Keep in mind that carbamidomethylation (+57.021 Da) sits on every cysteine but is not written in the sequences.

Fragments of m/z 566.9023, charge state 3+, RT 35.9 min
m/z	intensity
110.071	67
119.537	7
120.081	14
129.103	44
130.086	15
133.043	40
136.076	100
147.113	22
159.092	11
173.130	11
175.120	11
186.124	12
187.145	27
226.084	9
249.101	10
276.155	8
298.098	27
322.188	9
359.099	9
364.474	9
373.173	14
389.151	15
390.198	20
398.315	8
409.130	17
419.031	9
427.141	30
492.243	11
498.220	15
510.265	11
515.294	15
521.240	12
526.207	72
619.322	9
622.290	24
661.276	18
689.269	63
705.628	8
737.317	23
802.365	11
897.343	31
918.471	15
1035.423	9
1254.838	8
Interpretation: HCEVYLCDTMNEK (99%)
Modifications: only the fixed ones
Chemical formula: C69H107N19O25S3
Monoisotopic mass: 1697.6848 Da
Mass error: +0.2 ppm
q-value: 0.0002
Protein match: Uromodulin (UMOD, P07911)
Location: 565-577
Species: Homo sapiens
Residues whose order the peaks leave open: H1-C2
Interpreted peaks:
147.113  y1
276.155  y2
390.198  y3
521.240  y4
622.290  y5
737.317  y6
897.343  y7
298.098  b2
427.141  b3
526.207  b4
689.269  b5
802.365  b6
129.103  y1-H2O
130.086  y1-NH3
373.173  y3-NH3
409.130  b3-H2O
661.276  a5
389.151  int CEV
110.071  H immonium
133.043  C(cam) immonium
136.076  Y immonium

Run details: Source organism: Homo sapiens. Conditions of this sample: material: urine; method: Orbitrap Exploris 480, FAIMS 3 compensation voltages, 180 min gradient. The sample was digested using trypsin. Peptide fragmentation: HCD.